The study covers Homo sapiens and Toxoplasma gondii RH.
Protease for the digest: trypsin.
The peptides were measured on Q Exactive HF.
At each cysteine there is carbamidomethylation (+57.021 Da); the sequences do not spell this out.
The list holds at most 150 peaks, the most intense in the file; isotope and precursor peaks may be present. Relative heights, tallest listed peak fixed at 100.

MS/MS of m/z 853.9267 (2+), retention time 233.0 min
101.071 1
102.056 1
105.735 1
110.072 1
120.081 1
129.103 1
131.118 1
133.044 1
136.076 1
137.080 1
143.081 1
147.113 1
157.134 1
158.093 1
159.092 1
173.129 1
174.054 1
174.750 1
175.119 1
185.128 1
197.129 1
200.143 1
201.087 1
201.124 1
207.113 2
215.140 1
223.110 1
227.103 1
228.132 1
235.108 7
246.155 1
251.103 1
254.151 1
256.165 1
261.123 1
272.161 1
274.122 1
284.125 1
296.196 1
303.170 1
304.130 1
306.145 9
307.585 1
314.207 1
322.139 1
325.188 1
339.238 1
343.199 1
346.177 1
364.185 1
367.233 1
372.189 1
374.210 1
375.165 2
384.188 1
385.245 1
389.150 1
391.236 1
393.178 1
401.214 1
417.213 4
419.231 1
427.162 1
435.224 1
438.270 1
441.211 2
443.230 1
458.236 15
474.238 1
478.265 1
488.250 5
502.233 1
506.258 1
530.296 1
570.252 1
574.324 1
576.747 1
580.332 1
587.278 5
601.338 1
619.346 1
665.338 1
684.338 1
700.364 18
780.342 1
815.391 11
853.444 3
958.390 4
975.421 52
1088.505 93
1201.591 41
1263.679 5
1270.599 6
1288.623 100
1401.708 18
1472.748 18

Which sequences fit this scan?
YAALSILCDIEGPER
ID confidence: 99%
Alternatives: n/a

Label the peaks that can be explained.
1288.623,y11
1088.505,y9
975.421,y8
1201.591,y10
1401.708,y12
700.364,y6
1472.748,y13
458.236,y4
815.391,y7
306.145,b3
235.108,b2
587.278,y5
488.250,b5-H2O
958.390,y8-NH3
207.113,a2
441.211,y4-NH3
570.252,y5-NH3
391.236,a4
136.076,imm Y
419.231,b4
506.258,b5
601.338,b6-H2O
296.196,int. LSI-H2O
175.119,y1
389.150,int. LCD
401.214,y3
384.188,y3-NH3
254.151,int. ALS-H2O
201.124,int. LS
272.161,int. ALS
619.346,b6
474.238,int. SILC
343.199,int. AALS
502.233,int. ILCD
314.207,int. LSI
256.165,int. AAL
385.245,int. ALSI
478.265,a5
157.134,int. AL-CO
173.129,int. LS-CO
185.128,int. AL
274.122,int. LC
284.125,int. EGP
227.103,int. PE
143.081,int. AA
137.080,imm Y isotope
158.093,y1-NH3
133.044,imm C(cam)
102.056,imm E